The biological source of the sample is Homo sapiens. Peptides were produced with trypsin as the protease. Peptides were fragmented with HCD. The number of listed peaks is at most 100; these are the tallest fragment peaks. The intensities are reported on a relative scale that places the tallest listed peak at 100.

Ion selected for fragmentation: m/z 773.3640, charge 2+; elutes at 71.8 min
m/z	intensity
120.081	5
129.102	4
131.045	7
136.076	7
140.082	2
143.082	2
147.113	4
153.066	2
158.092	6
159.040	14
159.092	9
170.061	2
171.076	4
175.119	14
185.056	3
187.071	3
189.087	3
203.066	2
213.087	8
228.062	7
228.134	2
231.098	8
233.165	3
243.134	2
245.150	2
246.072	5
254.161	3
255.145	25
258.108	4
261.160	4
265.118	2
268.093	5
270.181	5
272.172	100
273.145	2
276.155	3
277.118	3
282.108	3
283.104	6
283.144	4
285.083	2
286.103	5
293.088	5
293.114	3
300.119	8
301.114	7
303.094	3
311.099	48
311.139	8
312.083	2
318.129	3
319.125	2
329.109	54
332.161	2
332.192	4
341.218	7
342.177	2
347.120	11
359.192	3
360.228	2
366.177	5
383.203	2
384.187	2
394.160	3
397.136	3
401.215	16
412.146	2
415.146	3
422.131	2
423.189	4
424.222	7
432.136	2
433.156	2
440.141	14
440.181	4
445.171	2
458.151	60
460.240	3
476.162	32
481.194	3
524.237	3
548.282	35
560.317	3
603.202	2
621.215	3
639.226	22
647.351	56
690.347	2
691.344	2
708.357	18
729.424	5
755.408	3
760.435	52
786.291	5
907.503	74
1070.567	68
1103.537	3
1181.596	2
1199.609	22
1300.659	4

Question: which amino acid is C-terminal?
It is arginine (R).

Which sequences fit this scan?
(+43.01)-DSTEYFIVFEPR
Conf.: secure

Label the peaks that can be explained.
{"y_2": 272.172, "y_7": 907.503, "y_8": 1070.567, "b_4-H2O": 458.151, "y_5": 647.351, "b_3-H2O": 329.109, "y_6": 760.435, "y_4": 548.282, "b_4": 476.162, "y_2-NH3": 255.145, "y_9": 1199.609, "b_5": 639.226, "y_3": 401.215, "y_1": 175.119, "b_1": 159.040, "b_3": 347.120, "internal-TE-H2O": 213.087, "internal-TE": 231.098, "internal-YF": 311.139, "internal-STE-H2O": 300.119, "b_2-H2O": 228.062, "imm Y": 136.076, "internal-YFI": 424.222, "a_1": 131.045, "y_1-NH3": 158.092, "b_6": 786.291, "imm F": 120.081, "b_2": 246.072, "internal-ST-H2O": 171.076, "internal-YF-CO": 283.144, "internal-EYF": 440.181, "internal-FI": 261.160, "y_10": 1300.659, "internal-STE": 318.129, "internal-EY": 293.114, "internal-TEY": 394.160, "internal-ST": 189.087, "b_5-H2O": 621.215, "y_2-H2O": 254.161, "internal-FE": 277.118, "internal-FI-CO": 233.165, "internal-STEY": 481.194, "y_9-H2O": 1181.596, "internal-FIV": 360.228, "a_3": 319.125, "y_3-H2O": 383.203, "internal-EY-CO": 265.118, "y_3-NH3": 384.187}

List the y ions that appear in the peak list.
y1, y2, y3, y4, y5, y6, y7, y8, y9 and y10.

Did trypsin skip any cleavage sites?
Missed sites: 0.

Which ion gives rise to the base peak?
For m/z 272.172, the assignment is y_2: the last 2 residues (PR), charge 1+.

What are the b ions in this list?
b1, b2, b3, b4, b5 and b6.